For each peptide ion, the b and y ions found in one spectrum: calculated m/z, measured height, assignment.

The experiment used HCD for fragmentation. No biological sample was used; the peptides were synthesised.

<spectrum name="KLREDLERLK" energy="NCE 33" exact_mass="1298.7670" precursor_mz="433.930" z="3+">
<mz>902.494 884.484 773.452 658.425 642.357 586.343 577.338 545.341 529.801 527.330 520.796 442.745 416.298 329.716 321.682 260.197 242.186 147.113</mz>
<intensity>3 2 2 12 3 100 11 12 13 2 4 2 5 5 3 2 1 10</intensity>
<annotation>"y7" "b7" "y6" "y5" "b5" "y9++" "b9++" "y4" "y8++" "b4" "b8++" "b7++" "y3" "y5++" "b5++" "y2" "b2" "y1"</annotation>
</spectrum>

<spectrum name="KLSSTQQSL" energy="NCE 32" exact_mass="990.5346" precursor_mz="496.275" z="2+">
<mz>860.447 773.415 645.357 517.298 475.251 430.727 416.250 387.211 347.193 329.218 323.182 242.186 219.134 132.102</mz>
<intensity>18 48 66 36 2 13 11 8 10 17 13 17 100 80</intensity>
<annotation>"b8" "b7" "b6" "b5" "y4" "b8++" "b4" "b7++" "y3" "b3" "b6++" "b2" "y2" "y1"</annotation>
</spectrum>

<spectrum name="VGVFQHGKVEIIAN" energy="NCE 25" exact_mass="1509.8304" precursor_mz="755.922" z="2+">
<mz>1307.747 1194.663 1108.611 1081.579 980.552 952.536 853.468 843.493 689.896 668.352 654.377 628.343 597.835 541.293 531.293 317.182 256.166 204.098 133.061</mz>
<intensity>10 24 7 14 10 7 3 10 90 17 100 7 97 21 7 14 7 14 17</intensity>
<annotation>"b12" "b11" "y10" "b10" "y9" "b9" "b8" "y8" "b13++" "b6" "b12++" "y11++" "b11++" "b10++" "b5" "y3" "b3" "y2" "y1"</annotation>
</spectrum>

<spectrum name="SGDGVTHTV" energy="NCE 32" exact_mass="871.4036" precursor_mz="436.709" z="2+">
<mz>785.379 728.357 613.330 556.309 457.241 378.170 356.193 317.109 260.088 219.134 145.061 118.086 110.071</mz>
<intensity>28 36 47 10 55 3 57 12 32 15 100 13 34</intensity>
<annotation>"y8" "y7" "y6" "y5" "y4" "b8++" "y3" "b4" "b3" "y2" "b2" "y1" "imm H"</annotation>
</spectrum>

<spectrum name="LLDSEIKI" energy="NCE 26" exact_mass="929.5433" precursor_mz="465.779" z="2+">
<mz>817.467 799.456 704.383 671.361 589.356 558.277 502.324 409.237 400.232 373.281 342.202 260.197 227.175 132.102</mz>
<intensity>31 3 100 3 13 6 2 2 1 7 5 16 27 4</intensity>
<annotation>"y7" "b7" "y6" "b6" "y5" "b5" "y4" "y7++" "b7++" "y3" "b3" "y2" "b2" "y1"</annotation>
</spectrum>

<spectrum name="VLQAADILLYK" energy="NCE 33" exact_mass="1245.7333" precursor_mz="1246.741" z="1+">
<mz>937.572 906.529 835.492 824.488 764.455 711.404 649.428 598.320 536.344 483.293 423.260 412.255 341.218 310.176 213.160 147.113</mz>
<intensity>8 4 7 48 12 80 27 100 51 25 19 23 41 31 12 6</intensity>
<annotation>"b9" "y8" "y7" "b8" "y6" "b7" "y5" "b6" "y4" "b5" "y3" "b4" "b3" "y2" "b2" "y1"</annotation>
</spectrum>

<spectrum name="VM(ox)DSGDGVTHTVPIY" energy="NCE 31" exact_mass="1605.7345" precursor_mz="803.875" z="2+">
<mz>1360.638 1245.611 1215.531 1158.579 1116.463 1015.415 986.531 830.441 777.308 729.393 656.796 621.218 608.269 558.735 508.211 491.286 392.218 362.138 295.165 247.111 182.081</mz>
<intensity>13 6 44 20 27 7 7 6 6 5 8 3 13 19 3 5 100 15 11 26 7</intensity>
<annotation>"y13" "y12" "b12" "y11" "b11" "b10" "y9" "y7" "b8" "y6" "b13++" "b6" "b12++" "b11++" "b10++" "y4" "y3" "b3" "y2" "b2" "y1"</annotation>
</spectrum>

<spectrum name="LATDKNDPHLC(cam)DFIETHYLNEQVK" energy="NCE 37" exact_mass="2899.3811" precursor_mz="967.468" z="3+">
<mz>1795.832 1520.774 1373.706 1260.622 1131.579 1129.531 1105.564 1072.017 1030.532 1023.491 1004.465 992.480 935.936 898.420 893.473 885.412 855.421 820.891 764.348 760.891 758.368 730.409 690.814 643.341 633.301 617.325 566.293 529.298 515.769 503.282 496.743 401.203 374.240 286.176 252.145 246.181 185.128 147.113</mz>
<intensity>7 3 7 17 18 3 7 13 23 6 5 12 4 4 46 18 11 9 8 3 100 39 12 12 3 29 4 4 7 14 7 14 13 10 4 21 56 34</intensity>
<annotation>"y14" "y12" "y11" "y10" "y9" "y18++" "b10" "y17++" "y8" "y16++" "b17++" "b9" "b16++" "y14++" "y7" "b15++" "b8" "b14++" "b13++" "y12++" "b7" "y6" "b12++" "b6" "b11++" "y5" "y9++" "b5" "y8++" "y4" "b9++" "b4" "y3" "b3" "y4++" "y2" "b2" "y1"</annotation>
</spectrum>

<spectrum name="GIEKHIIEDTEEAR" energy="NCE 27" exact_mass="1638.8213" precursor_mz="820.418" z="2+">
<mz>1394.680 1340.680 1212.585 1075.527 1035.547 962.443 920.520 849.358 791.477 735.365 720.316 678.393 670.844 606.796 605.289 565.309 504.241 428.250 375.199 300.155 246.156 175.119 171.113</mz>
<intensity>9 5 86 64 15 100 9 34 22 25 17 48 39 51 33 13 2 10 8 11 20 8 8</intensity>
<annotation>"b12" "y11" "y10" "y9" "b9" "y8" "b8" "y7" "b7" "y12++" "y6" "b6" "y11++" "y10++" "y5" "b5" "y4" "b4" "y3" "b3" "y2" "y1" "b2"</annotation>
</spectrum>

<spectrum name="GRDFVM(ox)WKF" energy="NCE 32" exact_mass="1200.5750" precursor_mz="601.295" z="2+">
<mz>1036.503 908.408 873.433 722.329 627.296 575.294 518.755 480.261 476.225 454.708 361.668 329.157 294.181 288.150 214.130 166.086</mz>
<intensity>3 58 2 100 6 50 4 7 10 2 8 8 36 1 3 11</intensity>
<annotation>"b8" "b7" "y6" "b6" "y4" "b5" "b8++" "y3" "b4" "b7++" "b6++" "b3" "y2" "b5++" "b2" "y1"</annotation>
</spectrum>

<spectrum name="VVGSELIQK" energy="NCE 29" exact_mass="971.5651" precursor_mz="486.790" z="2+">
<mz>873.504 774.436 717.414 630.382 501.340 437.256 388.255 275.171 256.166 199.144 147.113</mz>
<intensity>13 100 5 3 4 3 5 9 2 26 2</intensity>
<annotation>"y8" "y7" "y6" "y5" "y4" "y8++" "y3" "y2" "b3" "b2" "y1"</annotation>
</spectrum>

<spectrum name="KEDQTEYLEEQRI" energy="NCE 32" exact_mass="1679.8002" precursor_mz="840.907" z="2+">
<mz>787.431 775.360 731.321 674.347 602.278 545.304 501.230 416.262 373.172 288.203 258.145</mz>
<intensity>72 12 9 88 9 72 14 100 60 19 40</intensity>
<annotation>"y6" "b12++" "b6" "y5" "b5" "y4" "b4" "y3" "b3" "y2" "b2"</annotation>
</spectrum>